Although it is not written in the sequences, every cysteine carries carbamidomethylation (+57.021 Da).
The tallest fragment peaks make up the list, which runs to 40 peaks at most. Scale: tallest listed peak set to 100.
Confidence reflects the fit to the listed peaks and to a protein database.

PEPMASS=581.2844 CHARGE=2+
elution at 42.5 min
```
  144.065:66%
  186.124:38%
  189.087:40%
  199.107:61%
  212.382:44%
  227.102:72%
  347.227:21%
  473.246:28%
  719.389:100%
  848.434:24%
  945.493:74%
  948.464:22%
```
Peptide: DTPESGIDISK (90%)
Modified residues: none
Elemental formula: C48H80N12O21
Mass error: -1.6 ppm
Matched intensity: 71%
Bonds covered: 4 of 10
Neutral mass: 1160.554 Da
Residues whose order the peaks leave open: D1-T2, S5-D8, I9-K11
Identified fragments:
189.087	a2
199.107	internal-TP
227.102	internal-PE
347.227	y3
473.246	y9++
719.389	y7
848.434	y8
945.493	y9

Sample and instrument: The origin of the sample is Microbacterium sp. Experimental condition: strain: Viu2A. Proteins were cut into peptides with trypsin. Mass spectrometer used: Q Exactive HF.